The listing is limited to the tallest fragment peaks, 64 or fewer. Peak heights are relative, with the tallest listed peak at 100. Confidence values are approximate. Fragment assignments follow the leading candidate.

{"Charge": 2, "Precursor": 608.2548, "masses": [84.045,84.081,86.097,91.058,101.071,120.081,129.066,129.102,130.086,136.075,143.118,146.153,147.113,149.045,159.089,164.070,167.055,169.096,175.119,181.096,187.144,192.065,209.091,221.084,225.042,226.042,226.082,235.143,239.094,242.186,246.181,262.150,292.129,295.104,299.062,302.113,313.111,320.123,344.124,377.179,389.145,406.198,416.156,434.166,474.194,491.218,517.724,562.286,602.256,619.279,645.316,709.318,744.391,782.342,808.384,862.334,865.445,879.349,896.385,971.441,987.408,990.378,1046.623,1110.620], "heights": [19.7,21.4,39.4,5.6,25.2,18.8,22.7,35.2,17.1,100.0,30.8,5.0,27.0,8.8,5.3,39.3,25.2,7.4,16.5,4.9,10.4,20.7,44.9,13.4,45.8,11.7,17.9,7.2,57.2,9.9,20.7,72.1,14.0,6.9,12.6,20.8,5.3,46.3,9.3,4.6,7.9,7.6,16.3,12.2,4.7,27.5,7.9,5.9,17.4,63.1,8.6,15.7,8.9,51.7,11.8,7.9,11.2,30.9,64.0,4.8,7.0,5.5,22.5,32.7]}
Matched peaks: 175.119: y1 +R; 262.150: y2 +S; 377.179: y3 +D; 491.218: y4 +N; 619.279: y5 +Q; 782.342: y6 +Y; 896.385: y7 +N; 192.065: b1 +[Formyl]-Y; 320.123: b2 +Q; 434.166: b3 +N; 474.194: y4-NH3; 602.256: y5-NH3; 302.113: b2-H2O; 416.156: b3-H2O; 164.070: a1; 292.129: a2; 84.045: Imm-Q-NH3; 101.071: Imm-Q; 136.075: Imm-Y
Rank 1: [Formyl]-YQNYQNDSR, probability 0.85; or something else, probability 0.15
Formula: C50H70N16O20
Calculated monoisotopic mass: 1214.4952 Da
Bond coverage: 8 of 8
Organism: Flavobacterium johnsoniae
Measured neutral mass: 1214.495 Da
Residues the ladder does not order: none

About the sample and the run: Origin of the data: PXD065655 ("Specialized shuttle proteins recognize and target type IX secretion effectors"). The sample under study is from Flavobacterium johnsoniae. The sample: strain: CJ1827 (streptomycin-resistant derivative of ATCC 17061); material: cell lysate; medium: Casitone Yeast Extract (CYE); extract: anti-GFP co-immunoprecipitation after DSSO cross-linking. The peptides come from proteins digested with trypsin. Source instrument: Q Exactive Plus. Multiply charged fragments may be listed at their singly charged m/z, since the data were charge-deconvoluted.